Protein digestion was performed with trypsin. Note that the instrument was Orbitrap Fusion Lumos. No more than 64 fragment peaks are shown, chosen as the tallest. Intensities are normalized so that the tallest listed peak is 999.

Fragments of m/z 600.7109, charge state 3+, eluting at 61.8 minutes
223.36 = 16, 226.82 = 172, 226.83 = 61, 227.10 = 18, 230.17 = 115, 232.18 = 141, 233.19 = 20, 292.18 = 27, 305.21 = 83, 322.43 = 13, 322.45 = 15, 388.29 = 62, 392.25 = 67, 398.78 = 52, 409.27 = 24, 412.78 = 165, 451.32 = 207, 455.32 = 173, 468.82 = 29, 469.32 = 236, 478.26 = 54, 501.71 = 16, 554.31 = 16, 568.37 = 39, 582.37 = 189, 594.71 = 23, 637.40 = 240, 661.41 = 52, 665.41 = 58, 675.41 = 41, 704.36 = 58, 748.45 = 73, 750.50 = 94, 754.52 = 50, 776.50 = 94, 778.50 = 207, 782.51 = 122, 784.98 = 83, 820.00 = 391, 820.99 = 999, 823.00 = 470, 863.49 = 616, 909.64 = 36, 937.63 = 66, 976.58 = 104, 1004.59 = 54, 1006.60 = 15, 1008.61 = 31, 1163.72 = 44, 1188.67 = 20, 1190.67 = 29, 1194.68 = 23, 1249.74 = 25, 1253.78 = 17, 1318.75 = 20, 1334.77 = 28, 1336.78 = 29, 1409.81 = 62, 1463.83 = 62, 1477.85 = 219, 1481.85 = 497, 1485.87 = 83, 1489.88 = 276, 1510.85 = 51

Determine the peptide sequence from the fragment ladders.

Precursor m/z 600.7109, charge 3+, neutral mass 1799.111 Da.

y series | from C-terminus | start H2O + H+ (19.018):
y1 451.32: +432.30 = K(+304.21)
y2 637.40: +186.08 = W
y4 863.49: +226.09 = tentatively E + P, order unknown
y5 976.58: +113.09 = L/I
Remainder from the last y ion to MH+: 823.54 = tentatively K(+304.21) + S, after taking off the terminal +304.21, order unknown

b series (read from the N-terminus; start 1.007, a proton):
b1 392.25: +391.24 = S with the terminal +304.21
b3 937.63: +545.38 = tentatively K(+304.21) + L/I, order unknown
b5 1163.72: +226.09 = tentatively E + P, order unknown
MH+ less water exceeds the last b ion by 618.39, corresponding to tentatively K(+304.21) + W, order unknown

The complement of y 976.58 lies 432.30 from b 392.25: K(+304.21)

That gives (tmtpro)-SK(tmtpro)L<gap 226.09>WK(tmtpro); these steps do not settle the rest. Read L as L or I.

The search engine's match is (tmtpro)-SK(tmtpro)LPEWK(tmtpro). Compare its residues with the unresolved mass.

The gap of 226.09 is PE, calculated 226.095.
Its calculated mass is 1799.113 Da, and the precursor gives 1799.111.

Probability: 0.98
Assigned peaks: 305.21 [tag ion], 392.25 [b1], 412.78 [b2++], 451.32 [y1], 469.32 [b3++], 582.37 [b5++], 594.71 [parent-H2O+++], 637.40 [y2], 675.41 [b6++], 863.49 [y4], 909.64 [a3], 937.63 [b3], 976.58 [y5], 1163.72 [b5]